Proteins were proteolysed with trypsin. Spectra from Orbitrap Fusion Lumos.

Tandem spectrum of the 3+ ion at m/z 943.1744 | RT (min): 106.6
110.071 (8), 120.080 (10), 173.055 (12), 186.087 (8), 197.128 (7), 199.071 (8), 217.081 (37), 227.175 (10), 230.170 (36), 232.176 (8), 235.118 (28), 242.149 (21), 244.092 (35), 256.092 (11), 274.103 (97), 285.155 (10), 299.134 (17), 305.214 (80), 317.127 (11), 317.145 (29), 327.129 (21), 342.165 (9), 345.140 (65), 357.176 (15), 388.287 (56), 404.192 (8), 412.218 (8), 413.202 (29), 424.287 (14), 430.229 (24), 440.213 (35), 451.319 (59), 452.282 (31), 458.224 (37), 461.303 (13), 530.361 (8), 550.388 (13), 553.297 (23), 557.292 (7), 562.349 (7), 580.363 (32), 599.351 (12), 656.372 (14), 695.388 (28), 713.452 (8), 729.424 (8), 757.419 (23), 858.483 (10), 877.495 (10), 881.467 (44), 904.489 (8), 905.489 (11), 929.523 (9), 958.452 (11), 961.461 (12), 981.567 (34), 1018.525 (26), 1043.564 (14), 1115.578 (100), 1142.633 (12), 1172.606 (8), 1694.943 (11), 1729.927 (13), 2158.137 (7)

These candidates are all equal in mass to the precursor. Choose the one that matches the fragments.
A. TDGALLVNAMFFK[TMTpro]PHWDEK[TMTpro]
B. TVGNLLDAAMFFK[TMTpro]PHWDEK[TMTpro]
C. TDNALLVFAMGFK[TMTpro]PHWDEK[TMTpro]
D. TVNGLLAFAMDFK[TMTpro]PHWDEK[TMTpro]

A: TDGALLVNAMFFK[TMTpro]PHWDEK[TMTpro]. b and y ions matched: 13 for A, 8 for B, 9 for C and 8 for D.

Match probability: 99%
What each peak is: 451.319 (y1) | 580.363 (y2) | 695.388 (y3) | 881.467 (y4) | 1018.525 (y5) | 1115.578 (y6) | 1694.943 (y8) | 2158.137 (y12) | 217.081 (b2) | 274.103 (b3) | 345.140 (b4) | 458.224 (b5) | 905.489 (b14 2+) | 562.349 (y2-H2O) | 199.071 (b2-H2O) | 256.092 (b3-H2O) | 327.129 (b4-H2O) | 440.213 (b5-H2O) | 553.297 (b6-H2O) | 317.145 (a4) | 430.229 (a5) | 173.055 (int. DG) | 186.087 (int. NA) | 227.175 (int. LL) | 235.118 (int. PH) | 242.149 (int. GAL) | 244.092 (int. DGA) | 285.155 (int. VNA) | 317.127 (int. NAM) | 357.176 (int. DGAL) | 530.361 (int. K[TMTpro]P) | 858.483 (int. MFFK[TMTpro]) | 110.071 (immonium H) | 120.080 (immonium F) | 305.214 (tag ion)